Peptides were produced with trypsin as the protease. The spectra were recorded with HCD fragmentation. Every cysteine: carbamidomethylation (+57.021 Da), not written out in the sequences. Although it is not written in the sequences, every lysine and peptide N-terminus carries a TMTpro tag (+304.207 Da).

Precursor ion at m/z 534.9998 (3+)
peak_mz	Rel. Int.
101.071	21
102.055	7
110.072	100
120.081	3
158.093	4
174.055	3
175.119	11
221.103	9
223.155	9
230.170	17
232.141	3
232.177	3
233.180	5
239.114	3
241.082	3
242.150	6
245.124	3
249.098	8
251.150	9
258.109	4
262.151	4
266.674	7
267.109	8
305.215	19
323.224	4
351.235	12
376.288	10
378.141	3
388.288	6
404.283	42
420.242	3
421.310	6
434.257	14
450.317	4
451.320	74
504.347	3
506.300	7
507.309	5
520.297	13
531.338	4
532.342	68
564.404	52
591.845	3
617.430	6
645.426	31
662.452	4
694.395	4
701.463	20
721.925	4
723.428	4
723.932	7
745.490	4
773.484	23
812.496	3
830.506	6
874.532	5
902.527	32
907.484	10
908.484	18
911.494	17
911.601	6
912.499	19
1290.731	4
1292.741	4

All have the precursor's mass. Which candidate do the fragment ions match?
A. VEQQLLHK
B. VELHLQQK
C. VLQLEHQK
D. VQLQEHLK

VQLQEHLK, labeled D.

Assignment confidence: confident, 99%
Labelled peaks: 451.320 = y1, 564.404 = y2, 701.463 = y3, 351.235 = y3++, 830.506 = y4, 404.283 = b1, 532.342 = b2, 645.426 = b3, 773.484 = b4, 902.527 = b5, 520.297 = b6++, 812.496 = y4-H2O, 591.845 = y7-NH3++, 376.288 = a1, 504.347 = a2, 617.430 = a3, 745.490 = a4, 874.532 = a5, 223.155 = int(HL-CO), 239.114 = int(EH-CO), 242.150 = int(QL), 249.098 = int(EH-H2O), 251.150 = int(HL), 258.109 = int(QE), 267.109 = int(EH), 101.071 = Imm-Q, 102.055 = Imm-E, 110.072 = Imm-H, 305.215 = tag ion